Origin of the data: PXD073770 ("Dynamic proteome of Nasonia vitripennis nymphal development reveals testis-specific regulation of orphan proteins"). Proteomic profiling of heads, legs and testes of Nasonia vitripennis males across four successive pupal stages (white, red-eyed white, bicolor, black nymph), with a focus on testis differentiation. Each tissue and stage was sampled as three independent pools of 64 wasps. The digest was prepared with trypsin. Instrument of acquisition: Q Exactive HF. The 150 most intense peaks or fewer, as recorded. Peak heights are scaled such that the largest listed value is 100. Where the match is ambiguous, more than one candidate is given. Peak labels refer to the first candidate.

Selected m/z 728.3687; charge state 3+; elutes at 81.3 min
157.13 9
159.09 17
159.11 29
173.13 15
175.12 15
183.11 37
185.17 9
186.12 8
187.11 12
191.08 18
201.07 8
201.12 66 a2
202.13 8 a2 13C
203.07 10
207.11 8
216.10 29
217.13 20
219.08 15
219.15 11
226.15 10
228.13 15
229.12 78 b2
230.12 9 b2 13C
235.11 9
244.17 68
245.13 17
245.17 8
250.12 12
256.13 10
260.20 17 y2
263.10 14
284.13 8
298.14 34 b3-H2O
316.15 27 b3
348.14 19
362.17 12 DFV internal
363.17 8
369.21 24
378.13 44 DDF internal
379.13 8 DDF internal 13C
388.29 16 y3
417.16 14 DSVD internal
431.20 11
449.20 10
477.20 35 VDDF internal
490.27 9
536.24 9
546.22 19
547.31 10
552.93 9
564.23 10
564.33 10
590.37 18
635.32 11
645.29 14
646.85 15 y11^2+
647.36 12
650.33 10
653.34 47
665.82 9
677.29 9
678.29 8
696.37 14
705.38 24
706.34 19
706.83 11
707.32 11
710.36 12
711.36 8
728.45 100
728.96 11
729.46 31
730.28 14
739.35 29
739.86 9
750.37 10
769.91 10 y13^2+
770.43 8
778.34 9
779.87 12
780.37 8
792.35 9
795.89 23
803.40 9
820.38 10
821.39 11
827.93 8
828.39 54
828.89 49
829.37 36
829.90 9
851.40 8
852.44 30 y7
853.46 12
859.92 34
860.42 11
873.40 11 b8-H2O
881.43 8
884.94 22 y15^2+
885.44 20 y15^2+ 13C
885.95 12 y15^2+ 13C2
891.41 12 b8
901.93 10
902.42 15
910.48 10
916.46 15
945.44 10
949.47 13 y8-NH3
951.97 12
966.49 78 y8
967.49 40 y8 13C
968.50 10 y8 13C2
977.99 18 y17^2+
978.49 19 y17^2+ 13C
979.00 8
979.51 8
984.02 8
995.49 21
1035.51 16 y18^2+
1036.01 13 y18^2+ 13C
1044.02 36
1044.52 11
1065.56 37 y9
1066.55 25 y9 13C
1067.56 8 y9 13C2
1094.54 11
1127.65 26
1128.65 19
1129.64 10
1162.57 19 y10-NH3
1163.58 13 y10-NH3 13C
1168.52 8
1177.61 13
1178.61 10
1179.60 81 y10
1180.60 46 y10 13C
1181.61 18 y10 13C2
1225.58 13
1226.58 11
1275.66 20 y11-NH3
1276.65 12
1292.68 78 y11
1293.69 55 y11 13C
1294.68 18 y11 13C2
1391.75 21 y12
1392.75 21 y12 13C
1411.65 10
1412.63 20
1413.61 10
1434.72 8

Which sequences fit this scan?
  LDSVDDFVLNVNFDSDKLK (confidence 0.99)